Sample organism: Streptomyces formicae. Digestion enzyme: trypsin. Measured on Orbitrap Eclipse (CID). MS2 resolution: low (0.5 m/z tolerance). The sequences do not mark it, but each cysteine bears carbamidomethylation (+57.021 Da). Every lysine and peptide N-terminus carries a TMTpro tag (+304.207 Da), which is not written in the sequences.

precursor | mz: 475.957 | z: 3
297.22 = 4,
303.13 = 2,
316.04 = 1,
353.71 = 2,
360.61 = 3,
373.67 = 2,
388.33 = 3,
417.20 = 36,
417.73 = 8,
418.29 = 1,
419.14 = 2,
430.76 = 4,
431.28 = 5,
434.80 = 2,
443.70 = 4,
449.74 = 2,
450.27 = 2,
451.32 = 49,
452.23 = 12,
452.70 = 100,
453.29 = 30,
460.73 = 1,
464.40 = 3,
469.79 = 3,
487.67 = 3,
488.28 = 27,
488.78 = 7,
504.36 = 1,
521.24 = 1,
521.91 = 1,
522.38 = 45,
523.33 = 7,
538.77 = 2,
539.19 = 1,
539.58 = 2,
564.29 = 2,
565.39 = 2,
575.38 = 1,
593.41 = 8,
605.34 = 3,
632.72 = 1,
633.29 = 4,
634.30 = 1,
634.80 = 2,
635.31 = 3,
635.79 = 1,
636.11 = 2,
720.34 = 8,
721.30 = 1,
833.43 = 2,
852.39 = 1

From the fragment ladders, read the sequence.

Taking the precursor at m/z 475.957 with its charge of 3+, we get a neutral mass of 1424.849 Da.

y ions in order from the C-terminus, measured from water plus a proton (19.018):
y1 451.32: +432.30 = K(+304.21)
y2 522.38: +71.06 = A
y3 593.41: +71.03 = A
MH+ exceeds the last y ion by 832.45, corresponding to residues left unassigned

Stepping through the b ions from the N-terminus, beginning from a proton (1.007):
b(n) 605.34: +604.33 = a gap, perhaps H + Y, or N + W, after taking off the terminal +304.21
b(n) 720.34: +115.00 = D
b(n) 833.43: +113.09 = L/I
Interval from the last b ion to the full peptide (MH+ less H2O): 574.42 = residues left unassigned

Together the steps give (604.33 Da)DLAAK, with each open stretch written as its mass. I and L are not distinguished.

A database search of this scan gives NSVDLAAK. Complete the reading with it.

Gap 604.33 -> [+304.2071]-NSV (604.351)
The whole peptide comes to 1424.848 Da, against 1424.849 measured.

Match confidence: very high, 99%
Peak identities:
mz,ion
297.22,y3²⁺
353.71,y4²⁺
360.61,b4²⁺
417.20,b5²⁺
443.70,b6-H2O²⁺
451.32,y1
452.23,y1 M+1
452.70,b6²⁺
488.28,b2-H2O or b7²⁺
522.38,y2
523.33,y2 M+1
593.41,y3
605.34,b3
720.34,b4
721.30,b4 M+1
833.43,b5